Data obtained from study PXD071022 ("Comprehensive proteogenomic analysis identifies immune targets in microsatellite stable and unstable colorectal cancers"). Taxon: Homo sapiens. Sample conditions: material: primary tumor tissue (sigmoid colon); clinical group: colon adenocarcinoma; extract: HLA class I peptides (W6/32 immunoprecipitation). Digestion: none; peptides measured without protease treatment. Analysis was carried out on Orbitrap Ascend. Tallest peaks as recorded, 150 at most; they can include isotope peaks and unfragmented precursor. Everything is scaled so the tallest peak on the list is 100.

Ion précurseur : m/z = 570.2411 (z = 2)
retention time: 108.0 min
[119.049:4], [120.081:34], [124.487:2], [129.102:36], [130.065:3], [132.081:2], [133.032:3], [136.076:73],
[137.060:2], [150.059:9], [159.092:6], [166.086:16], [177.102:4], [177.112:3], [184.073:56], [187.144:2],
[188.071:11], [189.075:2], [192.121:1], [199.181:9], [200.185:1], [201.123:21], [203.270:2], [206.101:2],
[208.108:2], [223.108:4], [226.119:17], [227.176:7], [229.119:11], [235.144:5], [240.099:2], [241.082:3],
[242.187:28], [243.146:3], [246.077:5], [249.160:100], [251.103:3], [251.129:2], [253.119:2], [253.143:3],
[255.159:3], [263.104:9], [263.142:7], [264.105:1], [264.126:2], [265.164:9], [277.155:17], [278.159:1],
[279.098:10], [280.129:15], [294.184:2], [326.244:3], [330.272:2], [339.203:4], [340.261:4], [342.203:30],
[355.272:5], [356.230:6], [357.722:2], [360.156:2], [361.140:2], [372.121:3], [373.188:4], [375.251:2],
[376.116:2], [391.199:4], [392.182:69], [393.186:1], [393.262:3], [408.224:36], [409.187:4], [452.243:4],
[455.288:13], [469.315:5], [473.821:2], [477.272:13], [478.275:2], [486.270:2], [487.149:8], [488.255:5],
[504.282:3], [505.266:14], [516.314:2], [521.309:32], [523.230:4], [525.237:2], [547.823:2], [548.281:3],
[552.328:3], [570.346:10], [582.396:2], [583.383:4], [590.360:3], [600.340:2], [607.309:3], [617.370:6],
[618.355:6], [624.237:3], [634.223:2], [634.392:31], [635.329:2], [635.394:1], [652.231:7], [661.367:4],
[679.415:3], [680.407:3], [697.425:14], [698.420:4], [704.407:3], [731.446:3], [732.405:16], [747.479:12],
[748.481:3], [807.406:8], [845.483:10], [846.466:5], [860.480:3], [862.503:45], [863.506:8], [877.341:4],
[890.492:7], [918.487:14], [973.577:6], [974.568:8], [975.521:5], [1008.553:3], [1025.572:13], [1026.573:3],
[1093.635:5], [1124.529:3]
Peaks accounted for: 120.081 [imm F], 150.059 [y1], 241.082 [b2-H2O], 263.142 [y2], 372.121 [b3-H2O], 391.199 [y3], 487.149 [b4-H2O], 488.255 [y4], 624.237 [a5], 634.223 [b5-H2O], 635.329 [y5], 652.231 [b5], 877.341 [b7]
Possible identities:
  EEMDFPQLM, high, 90%
Modifications: none
Calculated monoisotopic mass: 1138.4675 Da
Precursor mass error: +0.1 ppm
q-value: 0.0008
Protein's organism: Homo sapiens
Probable co-eluting peptide: LYDIILKNF [z=2] - 166.086 [y1], 277.155 [b2], 280.129 [y2], 392.182 [b3], 408.224 [y3], 505.266 [b4], 521.309 [y4], 618.355 [b5], 634.392 [y5], 747.479 [y6], 862.503 [y7], 973.577 [b8], 1025.572 [y8]